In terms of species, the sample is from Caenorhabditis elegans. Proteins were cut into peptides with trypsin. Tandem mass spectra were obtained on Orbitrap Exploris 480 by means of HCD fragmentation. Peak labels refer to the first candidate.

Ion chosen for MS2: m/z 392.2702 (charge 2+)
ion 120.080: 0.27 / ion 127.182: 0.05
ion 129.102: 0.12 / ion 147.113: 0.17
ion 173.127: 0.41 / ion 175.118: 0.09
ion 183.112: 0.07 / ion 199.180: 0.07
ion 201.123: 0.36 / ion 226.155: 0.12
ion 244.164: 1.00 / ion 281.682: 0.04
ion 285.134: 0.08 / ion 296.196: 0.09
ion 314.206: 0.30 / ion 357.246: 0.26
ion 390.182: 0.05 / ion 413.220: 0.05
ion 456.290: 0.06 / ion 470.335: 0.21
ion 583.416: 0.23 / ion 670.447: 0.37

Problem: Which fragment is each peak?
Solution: 147.113 = y1 +K | 244.164 = y2 +P | 357.246 = y3 +L | 470.335 = y4 +I | 583.416 = y5 +I | 670.447 = y6 +S | 201.123 = b2 +LS | 314.206 = b3 +I | 129.102 = y1-18 | 226.155 = y2-18 | 183.112 = b2-18 | 296.196 = b3-18 | 173.127 = a2

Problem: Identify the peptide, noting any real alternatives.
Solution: LSIILPK
Match probability: 85%
Alternative assignments: none of these - 15%

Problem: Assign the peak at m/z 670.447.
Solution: The annotation at m/z 670.447 is y6, which stands for the last 6 residues (SIILPK), charge 1+.

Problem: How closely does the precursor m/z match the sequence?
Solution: Referenced to the computed m/z of 392.2706, the error is -0.9 ppm.

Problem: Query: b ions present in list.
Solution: b2 and b3.

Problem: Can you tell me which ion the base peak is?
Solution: The peak at m/z 244.164 is assigned to y2, which represents the last 2 residues (PK), charge 1+.